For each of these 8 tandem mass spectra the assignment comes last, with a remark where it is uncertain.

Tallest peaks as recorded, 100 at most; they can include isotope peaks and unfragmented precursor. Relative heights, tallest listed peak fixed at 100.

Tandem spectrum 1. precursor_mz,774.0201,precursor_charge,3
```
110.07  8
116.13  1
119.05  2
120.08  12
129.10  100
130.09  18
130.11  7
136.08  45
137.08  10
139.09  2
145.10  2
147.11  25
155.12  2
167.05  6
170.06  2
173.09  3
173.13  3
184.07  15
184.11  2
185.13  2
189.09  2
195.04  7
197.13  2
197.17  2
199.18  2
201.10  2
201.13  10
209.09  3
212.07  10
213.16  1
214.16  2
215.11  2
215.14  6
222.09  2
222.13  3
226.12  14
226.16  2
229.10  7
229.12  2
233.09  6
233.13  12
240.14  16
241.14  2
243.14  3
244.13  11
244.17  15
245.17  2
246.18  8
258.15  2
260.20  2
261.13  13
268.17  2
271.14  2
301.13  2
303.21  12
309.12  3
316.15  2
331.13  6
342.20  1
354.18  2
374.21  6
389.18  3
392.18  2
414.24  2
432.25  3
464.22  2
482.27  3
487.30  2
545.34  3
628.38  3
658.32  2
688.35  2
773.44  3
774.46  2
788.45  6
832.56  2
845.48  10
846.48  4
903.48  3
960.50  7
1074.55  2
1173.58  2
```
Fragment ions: none
Peptide matches: not identified

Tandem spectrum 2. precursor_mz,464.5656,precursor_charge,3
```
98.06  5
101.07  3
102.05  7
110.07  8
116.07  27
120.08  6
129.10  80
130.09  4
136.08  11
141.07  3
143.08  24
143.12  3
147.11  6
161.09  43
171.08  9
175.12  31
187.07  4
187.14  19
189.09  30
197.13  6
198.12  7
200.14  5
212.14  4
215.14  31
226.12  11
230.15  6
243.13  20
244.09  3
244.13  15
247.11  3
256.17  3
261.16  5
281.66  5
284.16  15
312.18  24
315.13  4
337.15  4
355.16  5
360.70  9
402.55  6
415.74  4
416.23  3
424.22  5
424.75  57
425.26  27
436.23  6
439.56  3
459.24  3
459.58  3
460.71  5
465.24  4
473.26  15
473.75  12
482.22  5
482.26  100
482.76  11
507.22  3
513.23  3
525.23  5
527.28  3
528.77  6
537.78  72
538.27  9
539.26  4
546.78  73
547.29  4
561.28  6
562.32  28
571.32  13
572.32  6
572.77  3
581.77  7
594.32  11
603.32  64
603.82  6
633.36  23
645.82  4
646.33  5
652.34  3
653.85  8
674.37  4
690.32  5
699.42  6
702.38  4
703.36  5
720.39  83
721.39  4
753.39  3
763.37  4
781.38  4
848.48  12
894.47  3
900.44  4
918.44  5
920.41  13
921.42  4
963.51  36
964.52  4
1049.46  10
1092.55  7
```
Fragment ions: none
Peptide matches: unassigned

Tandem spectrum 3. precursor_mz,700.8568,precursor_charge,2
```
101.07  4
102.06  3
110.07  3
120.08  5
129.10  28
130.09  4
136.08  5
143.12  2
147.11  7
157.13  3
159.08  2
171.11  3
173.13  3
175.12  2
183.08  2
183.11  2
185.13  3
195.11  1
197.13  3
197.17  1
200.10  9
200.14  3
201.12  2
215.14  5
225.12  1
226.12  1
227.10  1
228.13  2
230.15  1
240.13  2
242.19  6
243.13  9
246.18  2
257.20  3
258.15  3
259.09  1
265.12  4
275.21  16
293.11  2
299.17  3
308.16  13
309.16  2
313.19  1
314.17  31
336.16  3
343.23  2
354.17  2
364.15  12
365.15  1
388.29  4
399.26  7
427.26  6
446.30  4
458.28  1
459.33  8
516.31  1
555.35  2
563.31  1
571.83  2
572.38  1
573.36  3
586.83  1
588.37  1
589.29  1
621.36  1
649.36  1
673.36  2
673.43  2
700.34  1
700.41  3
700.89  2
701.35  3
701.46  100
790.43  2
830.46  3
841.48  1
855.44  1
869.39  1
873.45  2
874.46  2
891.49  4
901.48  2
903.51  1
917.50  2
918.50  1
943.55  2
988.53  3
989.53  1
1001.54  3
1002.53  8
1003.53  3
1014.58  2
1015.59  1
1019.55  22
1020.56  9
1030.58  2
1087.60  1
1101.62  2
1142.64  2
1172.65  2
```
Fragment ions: none
Peptide matches: unknown

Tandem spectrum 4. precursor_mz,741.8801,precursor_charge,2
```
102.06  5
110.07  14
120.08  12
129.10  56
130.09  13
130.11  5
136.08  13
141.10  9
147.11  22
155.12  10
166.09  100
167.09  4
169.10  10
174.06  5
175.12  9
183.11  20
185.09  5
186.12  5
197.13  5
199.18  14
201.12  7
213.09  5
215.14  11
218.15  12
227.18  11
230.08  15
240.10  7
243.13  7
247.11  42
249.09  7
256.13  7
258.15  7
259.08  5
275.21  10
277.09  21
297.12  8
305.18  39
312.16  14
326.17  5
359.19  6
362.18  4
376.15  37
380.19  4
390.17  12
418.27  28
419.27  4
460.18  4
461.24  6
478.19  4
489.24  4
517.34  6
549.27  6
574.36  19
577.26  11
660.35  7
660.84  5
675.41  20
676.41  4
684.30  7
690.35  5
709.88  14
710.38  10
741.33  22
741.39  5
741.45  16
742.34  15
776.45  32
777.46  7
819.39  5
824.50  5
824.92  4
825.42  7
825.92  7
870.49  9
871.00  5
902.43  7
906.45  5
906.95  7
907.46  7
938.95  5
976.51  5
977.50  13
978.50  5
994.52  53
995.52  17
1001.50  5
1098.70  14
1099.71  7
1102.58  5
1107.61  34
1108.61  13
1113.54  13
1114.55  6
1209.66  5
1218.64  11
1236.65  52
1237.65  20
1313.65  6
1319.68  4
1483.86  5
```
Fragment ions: none
Peptide matches: no confident match

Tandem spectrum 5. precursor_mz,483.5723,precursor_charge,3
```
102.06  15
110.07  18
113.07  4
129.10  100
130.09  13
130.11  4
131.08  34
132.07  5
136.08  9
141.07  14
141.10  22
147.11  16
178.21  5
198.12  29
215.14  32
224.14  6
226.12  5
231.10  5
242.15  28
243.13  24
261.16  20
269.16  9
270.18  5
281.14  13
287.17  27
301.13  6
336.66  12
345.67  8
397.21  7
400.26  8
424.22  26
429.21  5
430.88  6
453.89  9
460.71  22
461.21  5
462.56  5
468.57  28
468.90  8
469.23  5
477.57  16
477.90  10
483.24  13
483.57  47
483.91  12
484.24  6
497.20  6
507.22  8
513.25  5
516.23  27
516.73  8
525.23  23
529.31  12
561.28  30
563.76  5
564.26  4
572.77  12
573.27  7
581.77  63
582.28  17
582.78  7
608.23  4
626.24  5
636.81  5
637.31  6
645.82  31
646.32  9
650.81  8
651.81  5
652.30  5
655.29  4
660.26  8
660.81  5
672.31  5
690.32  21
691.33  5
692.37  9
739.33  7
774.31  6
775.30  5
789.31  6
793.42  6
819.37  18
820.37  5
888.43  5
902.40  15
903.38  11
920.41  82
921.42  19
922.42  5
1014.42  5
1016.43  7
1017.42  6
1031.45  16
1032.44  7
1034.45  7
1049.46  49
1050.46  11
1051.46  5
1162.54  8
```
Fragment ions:
mz,ion
269.16,b3-H2O
287.17,b3
397.21,b7++
400.26,b4
477.57,parent-H2O+++
477.90,parent-H2O+++ isotope
483.57,parent+++
483.91,parent+++ isotope
484.24,parent+++ 2nd isotope
516.23,y8-H2O++
516.73,y8-H2O++ isotope
525.23,y8++
561.28,y10-H3PO4++
572.77,y9-H2O++
573.27,y9-H2O++ isotope
581.77,y9++
582.28,y9++ isotope
582.78,y9++ 2nd isotope
651.81,b11++
652.30,y11-NH3++
660.81,y11++
793.42,b7
1031.45,y8-H2O
1032.44,y8-H2O isotope
1049.46,y8
1050.46,y8 isotope
1051.46,y8 2nd isotope
1162.54,y9
Peptide matches:
#1 KTGIIS[+79.9663]LKTIS[+79.9663]Q (about even)
#2 KTGIIS[+79.9663]LKT[+79.9663]ISQ (less likely)
#3 KTGIISLKT[+79.9663]IS[+79.9663]Q (less likely)
Localization is not certain.

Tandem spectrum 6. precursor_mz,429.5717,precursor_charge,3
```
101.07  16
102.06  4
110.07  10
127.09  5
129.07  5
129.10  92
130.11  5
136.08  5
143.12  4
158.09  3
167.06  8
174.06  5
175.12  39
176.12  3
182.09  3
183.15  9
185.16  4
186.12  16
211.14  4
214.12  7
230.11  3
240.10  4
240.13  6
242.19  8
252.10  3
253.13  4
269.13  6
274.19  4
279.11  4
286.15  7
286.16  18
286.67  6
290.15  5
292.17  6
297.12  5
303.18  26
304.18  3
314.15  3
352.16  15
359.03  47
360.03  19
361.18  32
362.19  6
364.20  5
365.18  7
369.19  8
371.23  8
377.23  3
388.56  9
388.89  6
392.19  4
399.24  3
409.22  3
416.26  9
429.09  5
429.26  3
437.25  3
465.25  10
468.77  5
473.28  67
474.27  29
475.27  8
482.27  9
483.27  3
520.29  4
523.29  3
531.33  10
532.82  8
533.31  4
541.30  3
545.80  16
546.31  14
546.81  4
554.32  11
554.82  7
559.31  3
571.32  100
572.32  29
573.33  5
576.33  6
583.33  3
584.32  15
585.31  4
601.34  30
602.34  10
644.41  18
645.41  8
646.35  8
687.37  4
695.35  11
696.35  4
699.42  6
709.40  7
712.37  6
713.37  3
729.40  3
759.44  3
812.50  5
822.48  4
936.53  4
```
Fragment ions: none
Peptide matches: no reliable match

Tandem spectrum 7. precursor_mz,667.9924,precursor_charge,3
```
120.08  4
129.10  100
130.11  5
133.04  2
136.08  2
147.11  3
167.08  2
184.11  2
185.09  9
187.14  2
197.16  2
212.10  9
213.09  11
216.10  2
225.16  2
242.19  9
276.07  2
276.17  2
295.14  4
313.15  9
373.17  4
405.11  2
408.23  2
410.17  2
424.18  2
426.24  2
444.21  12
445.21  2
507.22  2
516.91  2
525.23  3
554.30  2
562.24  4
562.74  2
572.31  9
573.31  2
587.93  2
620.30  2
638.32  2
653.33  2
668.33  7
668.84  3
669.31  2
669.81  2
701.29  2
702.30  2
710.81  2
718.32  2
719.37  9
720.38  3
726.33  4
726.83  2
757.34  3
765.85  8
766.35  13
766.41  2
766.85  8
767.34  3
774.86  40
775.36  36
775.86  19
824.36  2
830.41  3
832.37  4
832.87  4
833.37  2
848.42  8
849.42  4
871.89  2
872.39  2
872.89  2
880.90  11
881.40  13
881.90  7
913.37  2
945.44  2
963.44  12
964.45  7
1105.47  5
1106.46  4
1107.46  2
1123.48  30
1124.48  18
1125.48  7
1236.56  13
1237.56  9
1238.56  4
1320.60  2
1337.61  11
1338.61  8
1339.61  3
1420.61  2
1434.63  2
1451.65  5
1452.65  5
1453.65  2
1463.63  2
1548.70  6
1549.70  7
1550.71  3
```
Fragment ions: none
Peptide matches: unidentified

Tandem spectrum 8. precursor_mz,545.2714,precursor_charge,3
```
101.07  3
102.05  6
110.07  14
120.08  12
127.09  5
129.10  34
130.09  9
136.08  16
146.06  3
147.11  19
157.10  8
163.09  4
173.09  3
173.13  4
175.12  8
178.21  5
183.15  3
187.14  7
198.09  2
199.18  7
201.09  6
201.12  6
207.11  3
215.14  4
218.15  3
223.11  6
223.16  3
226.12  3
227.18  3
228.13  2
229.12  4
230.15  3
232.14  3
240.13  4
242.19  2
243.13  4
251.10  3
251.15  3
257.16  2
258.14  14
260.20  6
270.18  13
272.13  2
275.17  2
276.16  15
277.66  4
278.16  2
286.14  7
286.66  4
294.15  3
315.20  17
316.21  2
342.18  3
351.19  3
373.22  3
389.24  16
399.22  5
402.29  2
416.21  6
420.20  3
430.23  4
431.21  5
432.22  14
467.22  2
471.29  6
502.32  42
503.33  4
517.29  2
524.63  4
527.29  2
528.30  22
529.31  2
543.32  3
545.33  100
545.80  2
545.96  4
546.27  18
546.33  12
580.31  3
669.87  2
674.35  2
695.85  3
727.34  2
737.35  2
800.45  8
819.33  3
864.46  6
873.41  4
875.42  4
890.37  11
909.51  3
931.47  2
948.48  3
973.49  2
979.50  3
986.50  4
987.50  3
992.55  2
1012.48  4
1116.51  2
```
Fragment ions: none
Peptide matches: no peptide assigned

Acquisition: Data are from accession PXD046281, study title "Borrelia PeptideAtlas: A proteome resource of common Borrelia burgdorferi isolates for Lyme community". This one is from Borreliella burgdorferi.